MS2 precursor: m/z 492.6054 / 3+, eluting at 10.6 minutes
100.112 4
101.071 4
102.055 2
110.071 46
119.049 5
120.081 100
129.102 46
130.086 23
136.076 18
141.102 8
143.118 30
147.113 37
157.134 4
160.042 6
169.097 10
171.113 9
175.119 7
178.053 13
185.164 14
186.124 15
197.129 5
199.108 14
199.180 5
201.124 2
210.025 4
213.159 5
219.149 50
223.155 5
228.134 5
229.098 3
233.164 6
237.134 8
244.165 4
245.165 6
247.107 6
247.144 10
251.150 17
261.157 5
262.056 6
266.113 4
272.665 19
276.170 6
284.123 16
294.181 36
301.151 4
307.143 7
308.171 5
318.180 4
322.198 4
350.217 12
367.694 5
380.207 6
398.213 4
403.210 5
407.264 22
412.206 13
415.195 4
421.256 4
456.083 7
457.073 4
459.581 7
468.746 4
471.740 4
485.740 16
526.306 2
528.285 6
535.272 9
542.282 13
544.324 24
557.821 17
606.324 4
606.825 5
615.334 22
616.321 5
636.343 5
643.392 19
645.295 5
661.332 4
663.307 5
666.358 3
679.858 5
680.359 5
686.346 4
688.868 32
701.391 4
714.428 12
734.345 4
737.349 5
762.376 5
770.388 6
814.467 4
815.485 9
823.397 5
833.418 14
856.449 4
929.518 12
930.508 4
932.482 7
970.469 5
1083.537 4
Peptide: VFDK(cam)NTAVHLFK
Reliability: moderate
Other possibilities: VFD(cam)KNTAVHLFK (very weak)
The fragments leave the site open.
Organism: Dictyostelium discoideum | Neutral mass: 1474.794 Da
Peak identities for the first candidate:
- 110.071: imm. H
- 120.081: imm. F
- 129.102: y1-H2O
- 130.086: y1-NH3
- 143.118: AV-CO internal
- 147.113: y1
- 171.113: AV internal
- 219.149: a2
- 223.155: HL-CO internal
- 233.164: LF-CO internal
- 237.134: VH internal
- 247.144: b2
- 251.150: HL internal
- 261.157: LF internal
- 272.665: y4^2
- 276.170: y2-H2O
- 294.181: y2
- 301.151: DK(cam) internal
- 308.171: AVH internal
- 322.198: y5^2
- 350.217: VHL internal
- 407.264: y3
- 415.195: DK(cam)N internal
- 421.256: AVHL internal
- 459.581: y11^3
- 535.272: b9^2
- 544.324: y4
- 557.821: y9^2
- 606.324: y10-H2O^2
- 606.825: y10-NH3^2
- 615.334: y10^2
- 643.392: y5
- 661.332: b5
- 679.858: y11-H2O^2
- 680.359: y11-NH3^2
- 688.868: y11^2
- 714.428: y6
- 762.376: b6
- 833.418: b7
- 929.518: y8
- 932.482: b8

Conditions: Organisms in this study: Dictyostelium discoideum and Salmonella enterica subsp. enterica serovar Typhimurium str. 14028S. The study asks how the Salmonella Typhimurium effectors SopB and SifA remodel the Salmonella-containing vacuole in the amoeba Dictyostelium discoideum. Fractions enriched in the vacuoles were isolated from amoebae infected with wild-type, sopB or sifA bacteria and analysed by gel-fractionated shotgun proteomics. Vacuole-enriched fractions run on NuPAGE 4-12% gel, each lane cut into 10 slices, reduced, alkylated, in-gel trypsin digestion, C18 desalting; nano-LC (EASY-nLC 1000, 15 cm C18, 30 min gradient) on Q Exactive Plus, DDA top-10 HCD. Sample details: fraction: gel slice 7. Digestion of the proteins employed trypsin. Fragmentation was carried out by HCD.